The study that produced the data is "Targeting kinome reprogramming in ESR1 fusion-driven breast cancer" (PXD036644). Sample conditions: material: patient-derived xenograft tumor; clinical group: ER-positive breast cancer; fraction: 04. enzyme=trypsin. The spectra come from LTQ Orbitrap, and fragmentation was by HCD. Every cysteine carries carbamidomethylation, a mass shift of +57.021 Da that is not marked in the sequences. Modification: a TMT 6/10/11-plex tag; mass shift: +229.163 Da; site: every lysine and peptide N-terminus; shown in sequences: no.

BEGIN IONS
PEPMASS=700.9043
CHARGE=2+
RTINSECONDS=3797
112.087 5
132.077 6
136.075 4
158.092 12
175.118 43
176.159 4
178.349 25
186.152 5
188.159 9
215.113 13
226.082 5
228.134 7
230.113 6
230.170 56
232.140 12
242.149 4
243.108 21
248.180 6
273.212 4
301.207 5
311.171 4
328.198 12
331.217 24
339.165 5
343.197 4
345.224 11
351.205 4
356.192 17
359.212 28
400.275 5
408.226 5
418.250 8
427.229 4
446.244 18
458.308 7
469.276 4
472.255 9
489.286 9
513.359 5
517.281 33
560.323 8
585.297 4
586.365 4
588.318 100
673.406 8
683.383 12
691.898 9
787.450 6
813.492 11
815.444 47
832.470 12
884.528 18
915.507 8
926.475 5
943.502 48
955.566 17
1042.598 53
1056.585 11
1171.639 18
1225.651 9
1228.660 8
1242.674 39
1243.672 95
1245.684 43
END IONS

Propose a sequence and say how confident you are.
1) ESAAINQILGR - 99%

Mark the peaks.
112.087 -> Imm-R-NH3; 158.092 -> y1-NH3; 175.118 -> y1; 215.113 -> y2-NH3; 228.134 -> int(IN); 230.113 -> int(SAA); 230.170 -> intact tag; 232.140 -> y2; 242.149 -> int(QI); 243.108 -> int(NQ); 328.198 -> y3-NH3; 331.217 -> a1; 343.197 -> int(SAAI); 345.224 -> y3; 356.192 -> int(INQ); 359.212 -> b1; 418.250 -> a2; 427.229 -> int(AINQ); 446.244 -> b2; 458.308 -> y4; 469.276 -> int(INQI); 489.286 -> a3; 517.281 -> b3; 560.323 -> a4; 586.365 -> y5; 588.318 -> b4; 691.898 -> p-H2O++; 787.450 -> a6; 813.492 -> y7; 815.444 -> b6; 884.528 -> y8; 915.507 -> a7; 926.475 -> b7-NH3; 943.502 -> b7; 955.566 -> y9; 1042.598 -> y10; 1056.585 -> b8

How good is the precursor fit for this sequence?
Against the calculated m/z of 700.9066, the error is -3.3 ppm.

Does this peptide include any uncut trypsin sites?
Missed cleavages: none.

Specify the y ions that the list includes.
y1, y2, y3, y4, y5, y7, y8, y9 and y10.